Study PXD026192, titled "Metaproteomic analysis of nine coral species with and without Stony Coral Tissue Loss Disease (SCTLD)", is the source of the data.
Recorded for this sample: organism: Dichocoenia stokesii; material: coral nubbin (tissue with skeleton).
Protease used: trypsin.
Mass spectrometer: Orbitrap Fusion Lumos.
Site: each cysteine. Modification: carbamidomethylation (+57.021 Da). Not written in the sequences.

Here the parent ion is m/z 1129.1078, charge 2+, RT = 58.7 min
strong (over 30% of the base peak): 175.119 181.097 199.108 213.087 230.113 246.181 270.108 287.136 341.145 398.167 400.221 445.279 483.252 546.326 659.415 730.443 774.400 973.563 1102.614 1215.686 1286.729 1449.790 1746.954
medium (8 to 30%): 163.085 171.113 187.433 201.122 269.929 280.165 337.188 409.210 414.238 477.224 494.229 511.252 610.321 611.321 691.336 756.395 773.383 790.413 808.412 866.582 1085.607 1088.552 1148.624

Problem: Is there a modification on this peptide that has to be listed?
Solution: Negative.

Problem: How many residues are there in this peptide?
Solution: Its length is 23 residues.

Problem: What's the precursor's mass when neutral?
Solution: It is 2256.201 Da, since (m/z − 1.00728) × 2 gives that value.

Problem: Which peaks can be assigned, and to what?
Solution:
| m/z | ion |
|---|---|
| 546.326 | y6 |
| 1449.790 | y15 |
| 1286.729 | y14 |
| 341.145 | internal PDQ |
| 1746.954 | y18 |
| 270.108 | internal GPD |
| 213.087 | internal PD |
| 973.563 | y11 |
| 230.113 | internal TGA |
| 1102.614 | y12 |
| 730.443 | y8 |
| 398.167 | internal GPDQ |
| 1215.686 | y13 |
| 445.279 | y5 |
| 181.097 | internal PT-H2O |
| 199.108 | internal PT |
| 246.181 | y2 |
| 659.415 | y7 |
| 691.336 | b7-H2O |
| 511.252 | b5 |
| 494.229 | b5-NH3 |
| 808.412 | b8 |
| 790.413 | b8-H2O |
| 201.122 | internal TV |
| 171.113 | b2 |

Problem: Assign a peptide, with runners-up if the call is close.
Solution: LGPDQPTVYALEGSVAITGAAVK (0.99)

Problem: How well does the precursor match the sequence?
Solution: Expected m/z 1129.1074; deviation +0.4 ppm.

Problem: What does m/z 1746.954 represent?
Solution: The peak at m/z 1746.954 comes from y18, that is, the last 18 residues (PTVYALEGSVAITGAAVK), charge 1+.